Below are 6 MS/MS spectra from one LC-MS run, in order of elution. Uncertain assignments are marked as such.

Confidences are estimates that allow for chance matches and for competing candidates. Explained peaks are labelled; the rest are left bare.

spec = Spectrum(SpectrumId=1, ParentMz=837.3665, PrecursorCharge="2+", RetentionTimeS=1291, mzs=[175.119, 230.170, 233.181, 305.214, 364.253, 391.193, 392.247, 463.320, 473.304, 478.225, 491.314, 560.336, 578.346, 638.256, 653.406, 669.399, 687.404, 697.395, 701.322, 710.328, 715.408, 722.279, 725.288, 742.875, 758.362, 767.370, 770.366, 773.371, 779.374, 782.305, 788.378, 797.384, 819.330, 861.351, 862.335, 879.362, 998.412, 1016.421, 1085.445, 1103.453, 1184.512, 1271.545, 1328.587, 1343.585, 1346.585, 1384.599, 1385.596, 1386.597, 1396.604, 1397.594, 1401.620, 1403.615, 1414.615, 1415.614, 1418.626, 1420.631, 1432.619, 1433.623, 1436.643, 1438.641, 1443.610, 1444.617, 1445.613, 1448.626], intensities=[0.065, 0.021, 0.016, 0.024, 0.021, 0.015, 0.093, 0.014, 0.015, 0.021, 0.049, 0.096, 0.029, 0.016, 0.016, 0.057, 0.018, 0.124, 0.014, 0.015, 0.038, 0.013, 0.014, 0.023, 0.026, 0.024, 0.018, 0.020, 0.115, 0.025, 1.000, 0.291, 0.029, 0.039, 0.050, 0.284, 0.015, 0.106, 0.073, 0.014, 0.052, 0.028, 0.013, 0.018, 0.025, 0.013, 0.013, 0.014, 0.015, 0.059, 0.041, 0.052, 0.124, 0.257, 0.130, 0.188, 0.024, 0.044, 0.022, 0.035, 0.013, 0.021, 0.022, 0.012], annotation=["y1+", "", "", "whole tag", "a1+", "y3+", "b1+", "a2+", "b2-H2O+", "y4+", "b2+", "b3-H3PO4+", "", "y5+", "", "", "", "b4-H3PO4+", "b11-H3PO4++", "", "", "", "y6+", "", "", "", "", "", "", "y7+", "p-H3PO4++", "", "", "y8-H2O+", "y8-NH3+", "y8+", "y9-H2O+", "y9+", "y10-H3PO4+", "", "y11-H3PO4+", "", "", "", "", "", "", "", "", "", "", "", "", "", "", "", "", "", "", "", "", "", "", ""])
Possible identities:
* (tmtpro)-SVS(ph)HPGSC(cam)SSER (confidence 99%)
Elemental formula: C57[13C]7H106N19[15N]2O27PS; Neutral mass: 1672.718 Da; Residues the ladder does not order: S10-E11

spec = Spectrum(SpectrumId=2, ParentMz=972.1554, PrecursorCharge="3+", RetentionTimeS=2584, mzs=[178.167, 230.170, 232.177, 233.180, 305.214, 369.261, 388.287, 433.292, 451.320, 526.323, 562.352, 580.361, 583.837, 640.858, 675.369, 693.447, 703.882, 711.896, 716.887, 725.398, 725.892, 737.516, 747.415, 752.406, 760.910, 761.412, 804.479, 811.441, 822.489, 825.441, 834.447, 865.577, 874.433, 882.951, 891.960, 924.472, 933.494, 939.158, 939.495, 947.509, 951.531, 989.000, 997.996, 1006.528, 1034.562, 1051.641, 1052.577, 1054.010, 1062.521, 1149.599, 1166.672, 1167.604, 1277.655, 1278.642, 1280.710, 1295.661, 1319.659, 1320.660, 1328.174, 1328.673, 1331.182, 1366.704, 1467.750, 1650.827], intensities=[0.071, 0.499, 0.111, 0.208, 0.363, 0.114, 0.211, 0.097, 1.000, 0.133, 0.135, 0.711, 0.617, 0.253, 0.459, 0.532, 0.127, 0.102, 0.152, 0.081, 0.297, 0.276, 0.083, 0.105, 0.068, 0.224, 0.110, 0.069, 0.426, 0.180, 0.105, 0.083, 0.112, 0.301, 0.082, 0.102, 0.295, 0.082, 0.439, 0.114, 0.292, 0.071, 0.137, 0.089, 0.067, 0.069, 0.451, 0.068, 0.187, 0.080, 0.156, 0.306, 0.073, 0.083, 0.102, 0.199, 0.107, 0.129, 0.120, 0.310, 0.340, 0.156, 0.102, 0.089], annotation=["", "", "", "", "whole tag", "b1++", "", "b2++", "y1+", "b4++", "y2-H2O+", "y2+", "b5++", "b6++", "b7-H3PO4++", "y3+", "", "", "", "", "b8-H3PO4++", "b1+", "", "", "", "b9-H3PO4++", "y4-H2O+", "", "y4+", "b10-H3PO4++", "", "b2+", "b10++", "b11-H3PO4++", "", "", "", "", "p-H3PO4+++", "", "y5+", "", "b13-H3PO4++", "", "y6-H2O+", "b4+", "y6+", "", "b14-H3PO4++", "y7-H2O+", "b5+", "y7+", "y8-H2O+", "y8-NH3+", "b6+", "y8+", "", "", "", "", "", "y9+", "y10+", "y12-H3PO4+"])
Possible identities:
* (tmtpro)-K(tmtpro)QGEDNS(ph)TAQDTEELEK(tmtpro) (confidence 99%)
Elemental formula: C100[13C]21H200N25[15N]6O48P; Neutral mass: 2913.444 Da; Residues the ladder does not order: G3-E4

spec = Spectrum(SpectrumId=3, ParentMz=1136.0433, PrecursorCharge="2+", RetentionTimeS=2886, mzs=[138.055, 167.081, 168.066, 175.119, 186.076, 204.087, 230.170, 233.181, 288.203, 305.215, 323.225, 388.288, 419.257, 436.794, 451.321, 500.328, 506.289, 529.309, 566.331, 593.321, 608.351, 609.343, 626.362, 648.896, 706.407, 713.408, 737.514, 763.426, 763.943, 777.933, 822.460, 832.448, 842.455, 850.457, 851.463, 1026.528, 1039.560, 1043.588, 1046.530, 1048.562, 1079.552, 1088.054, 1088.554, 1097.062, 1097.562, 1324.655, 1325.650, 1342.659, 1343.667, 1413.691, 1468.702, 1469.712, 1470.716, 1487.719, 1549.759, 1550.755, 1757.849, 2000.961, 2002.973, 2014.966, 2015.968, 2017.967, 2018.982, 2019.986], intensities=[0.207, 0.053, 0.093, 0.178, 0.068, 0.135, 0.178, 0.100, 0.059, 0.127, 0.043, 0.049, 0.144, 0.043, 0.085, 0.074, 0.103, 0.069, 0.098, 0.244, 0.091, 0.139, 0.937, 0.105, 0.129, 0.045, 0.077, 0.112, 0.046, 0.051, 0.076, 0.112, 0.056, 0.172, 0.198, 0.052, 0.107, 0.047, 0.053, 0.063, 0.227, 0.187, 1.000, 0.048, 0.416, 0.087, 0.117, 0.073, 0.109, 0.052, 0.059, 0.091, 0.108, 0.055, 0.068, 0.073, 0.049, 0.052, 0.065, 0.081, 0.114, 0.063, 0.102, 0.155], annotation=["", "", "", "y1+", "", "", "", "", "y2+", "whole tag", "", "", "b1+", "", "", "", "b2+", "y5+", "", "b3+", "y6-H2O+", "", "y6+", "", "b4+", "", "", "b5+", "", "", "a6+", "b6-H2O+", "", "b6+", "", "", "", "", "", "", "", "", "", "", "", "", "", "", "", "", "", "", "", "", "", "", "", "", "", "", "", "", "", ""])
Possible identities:
* (tmtpro)-NSSLGSPSNLC(cam)GS(ph)PPGSIR (confidence 80%)
* (tmtpro)-NSSLGSPS(ph)NLC(cam)GSPPGSIR (confidence 15%)
Neutral mass: 2270.072 Da

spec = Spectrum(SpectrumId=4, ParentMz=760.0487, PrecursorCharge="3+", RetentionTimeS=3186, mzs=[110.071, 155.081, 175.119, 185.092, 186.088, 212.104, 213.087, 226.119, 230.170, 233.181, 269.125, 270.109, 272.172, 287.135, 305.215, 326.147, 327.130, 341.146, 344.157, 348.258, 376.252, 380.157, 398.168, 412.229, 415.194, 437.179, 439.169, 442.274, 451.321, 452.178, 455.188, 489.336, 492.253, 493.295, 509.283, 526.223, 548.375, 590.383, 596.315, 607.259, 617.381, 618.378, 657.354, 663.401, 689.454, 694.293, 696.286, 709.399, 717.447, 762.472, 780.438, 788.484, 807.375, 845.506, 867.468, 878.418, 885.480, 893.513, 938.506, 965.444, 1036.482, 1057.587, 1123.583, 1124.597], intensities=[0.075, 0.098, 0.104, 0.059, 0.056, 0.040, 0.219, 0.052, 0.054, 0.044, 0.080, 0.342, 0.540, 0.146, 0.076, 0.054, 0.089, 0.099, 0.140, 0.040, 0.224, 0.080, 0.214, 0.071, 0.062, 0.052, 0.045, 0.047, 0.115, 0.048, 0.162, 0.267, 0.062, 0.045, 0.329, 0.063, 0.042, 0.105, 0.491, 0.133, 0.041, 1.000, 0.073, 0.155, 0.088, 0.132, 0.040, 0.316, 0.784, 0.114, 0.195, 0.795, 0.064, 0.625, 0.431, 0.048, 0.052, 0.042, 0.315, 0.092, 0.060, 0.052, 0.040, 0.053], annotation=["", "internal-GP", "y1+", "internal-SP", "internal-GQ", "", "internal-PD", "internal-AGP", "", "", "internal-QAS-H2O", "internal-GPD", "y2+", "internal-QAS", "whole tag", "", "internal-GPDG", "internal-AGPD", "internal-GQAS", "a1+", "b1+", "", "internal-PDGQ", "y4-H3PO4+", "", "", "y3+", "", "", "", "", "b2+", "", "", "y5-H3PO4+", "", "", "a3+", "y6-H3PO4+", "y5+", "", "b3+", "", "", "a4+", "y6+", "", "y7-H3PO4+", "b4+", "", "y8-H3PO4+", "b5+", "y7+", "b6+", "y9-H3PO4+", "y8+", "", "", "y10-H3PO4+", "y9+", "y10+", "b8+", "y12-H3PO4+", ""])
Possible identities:
* (tmtpro)-ALEVAGPDGQASAISPAS(ph)PR (confidence 99%)
Elemental formula: C88[13C]7H158N25[15N]2O35P; Neutral mass: 2277.124 Da; Residues the ladder does not order: P7-D8, G9-Q10, P16-A17

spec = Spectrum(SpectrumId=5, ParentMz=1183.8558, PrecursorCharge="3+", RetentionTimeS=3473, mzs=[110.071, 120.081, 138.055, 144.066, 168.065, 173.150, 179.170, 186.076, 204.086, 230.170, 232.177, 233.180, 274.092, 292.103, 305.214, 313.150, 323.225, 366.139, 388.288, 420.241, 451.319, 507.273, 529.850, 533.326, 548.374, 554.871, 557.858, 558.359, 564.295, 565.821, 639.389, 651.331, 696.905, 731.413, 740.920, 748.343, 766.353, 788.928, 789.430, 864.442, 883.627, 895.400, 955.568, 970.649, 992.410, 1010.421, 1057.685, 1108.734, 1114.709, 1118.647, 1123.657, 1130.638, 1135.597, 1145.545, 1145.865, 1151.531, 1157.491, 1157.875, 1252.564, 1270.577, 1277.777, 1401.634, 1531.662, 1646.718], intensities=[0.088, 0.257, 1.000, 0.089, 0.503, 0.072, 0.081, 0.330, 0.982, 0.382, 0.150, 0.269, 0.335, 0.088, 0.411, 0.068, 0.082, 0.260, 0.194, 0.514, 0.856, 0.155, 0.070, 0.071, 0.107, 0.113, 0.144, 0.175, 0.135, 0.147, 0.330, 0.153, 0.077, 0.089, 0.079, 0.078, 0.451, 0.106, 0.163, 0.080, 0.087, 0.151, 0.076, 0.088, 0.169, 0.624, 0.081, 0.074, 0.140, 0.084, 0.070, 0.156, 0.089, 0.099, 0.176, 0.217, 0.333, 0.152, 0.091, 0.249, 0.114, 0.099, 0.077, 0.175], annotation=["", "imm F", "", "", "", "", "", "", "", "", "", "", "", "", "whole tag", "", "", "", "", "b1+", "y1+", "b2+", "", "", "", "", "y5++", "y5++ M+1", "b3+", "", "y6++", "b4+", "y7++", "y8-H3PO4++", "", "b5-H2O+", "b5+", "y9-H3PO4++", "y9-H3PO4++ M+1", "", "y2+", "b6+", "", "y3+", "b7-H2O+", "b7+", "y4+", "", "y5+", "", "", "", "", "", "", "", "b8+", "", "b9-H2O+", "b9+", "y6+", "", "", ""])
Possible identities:
* (tmtpro)-DSGSDEDFLMEDDDDS(ph)DYGSSK(tmtpro)K(tmtpro) (confidence 99%)
Elemental formula: C126[13C]21H225N28[15N]6O62PS; Neutral mass: 3548.546 Da; Residues the ladder does not order: M10-S16

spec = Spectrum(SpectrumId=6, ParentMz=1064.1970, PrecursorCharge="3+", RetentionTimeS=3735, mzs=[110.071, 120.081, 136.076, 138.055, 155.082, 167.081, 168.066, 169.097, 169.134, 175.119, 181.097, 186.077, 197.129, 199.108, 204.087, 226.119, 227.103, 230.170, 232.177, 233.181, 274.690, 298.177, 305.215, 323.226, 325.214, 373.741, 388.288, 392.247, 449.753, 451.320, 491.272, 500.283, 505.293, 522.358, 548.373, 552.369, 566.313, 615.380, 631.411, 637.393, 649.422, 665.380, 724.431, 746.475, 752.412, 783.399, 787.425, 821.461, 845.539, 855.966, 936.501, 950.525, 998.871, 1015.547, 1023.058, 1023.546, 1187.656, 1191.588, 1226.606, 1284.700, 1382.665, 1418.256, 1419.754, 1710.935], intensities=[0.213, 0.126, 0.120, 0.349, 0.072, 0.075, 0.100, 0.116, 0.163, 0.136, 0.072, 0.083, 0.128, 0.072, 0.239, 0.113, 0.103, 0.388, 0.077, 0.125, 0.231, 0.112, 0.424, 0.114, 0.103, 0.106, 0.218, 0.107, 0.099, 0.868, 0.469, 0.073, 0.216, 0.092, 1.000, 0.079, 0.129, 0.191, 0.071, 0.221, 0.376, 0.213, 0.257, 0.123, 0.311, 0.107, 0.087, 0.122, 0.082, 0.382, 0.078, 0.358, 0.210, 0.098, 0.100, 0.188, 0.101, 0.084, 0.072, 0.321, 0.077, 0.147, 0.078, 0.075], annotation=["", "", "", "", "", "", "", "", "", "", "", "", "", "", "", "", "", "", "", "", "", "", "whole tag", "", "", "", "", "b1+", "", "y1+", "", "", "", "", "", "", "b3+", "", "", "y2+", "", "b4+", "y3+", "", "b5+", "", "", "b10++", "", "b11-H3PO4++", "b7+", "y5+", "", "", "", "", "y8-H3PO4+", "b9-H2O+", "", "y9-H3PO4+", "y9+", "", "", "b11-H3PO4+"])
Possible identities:
* (tmtpro)-SSSVSPSSWK(tmtpro)S(ph)PPAS(ph)PESWK(tmtpro) (confidence 99%)
Elemental formula: C118[13C]21H217N27[15N]6O47P2; Neutral mass: 3189.569 Da; Residues the ladder does not order: P6-S7, S8-K10, P12-S15, P16-E17

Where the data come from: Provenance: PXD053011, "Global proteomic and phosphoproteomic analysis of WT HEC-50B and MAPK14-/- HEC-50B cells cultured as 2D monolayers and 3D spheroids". The sample was prepared from Homo sapiens. The sample: strain: HEC-50B; material: cells; time: 12 days culture; extract: phosphopeptides (Fe-NTA enrichment); mixed conditions: wild type and MAPK14 knockout, 2D monolayer and 3D spheroid; fraction: 4. The proteins underwent trypsin digestion. Fragmentation was carried out by HCD, with Orbitrap Exploris 480 as the instrument.